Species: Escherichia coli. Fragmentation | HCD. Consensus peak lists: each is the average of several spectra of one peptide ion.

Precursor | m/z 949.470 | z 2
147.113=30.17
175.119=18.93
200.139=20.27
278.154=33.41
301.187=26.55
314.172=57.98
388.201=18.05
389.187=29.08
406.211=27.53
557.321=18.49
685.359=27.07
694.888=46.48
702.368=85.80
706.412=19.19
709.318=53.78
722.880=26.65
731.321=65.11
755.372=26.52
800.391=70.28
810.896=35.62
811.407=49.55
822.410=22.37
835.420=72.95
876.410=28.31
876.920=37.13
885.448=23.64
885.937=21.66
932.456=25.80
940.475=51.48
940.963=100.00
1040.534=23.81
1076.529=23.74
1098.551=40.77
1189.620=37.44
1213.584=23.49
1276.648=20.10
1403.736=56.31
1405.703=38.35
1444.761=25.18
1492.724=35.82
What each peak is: y1 +K = 147.113; y2 +M = 278.154; y3 +Q = 406.211; y6 +SSE = 709.318; y7 +L = 822.410; y9 +LY = 1098.551; y10 +D = 1213.584; y14++ = 835.420; b6 = 685.359; b7 +D = 800.391; b9 +LY = 1076.529; b10 +L = 1189.620; b11 +S = 1276.648; b13 +SE = 1492.724; b14++ +Q = 810.896; b15++ +M = 876.410; y3-H2O = 388.201; y3-NH3 = 389.187; precursor-H2O++ = 940.475; precursor-NH3++ = 940.963; b14++ isotope = 811.407; b15++ isotope = 876.920
Peptide: VEGRKDDLYLSSEQMK
Certainty: 99%
PTMs: none
Monoisotopic mass: 1896.9251 Da
Taxon: Escherichia coli
Residues the ladder does not order: V1-E2, G3-D6, L8-Y9, S12-E13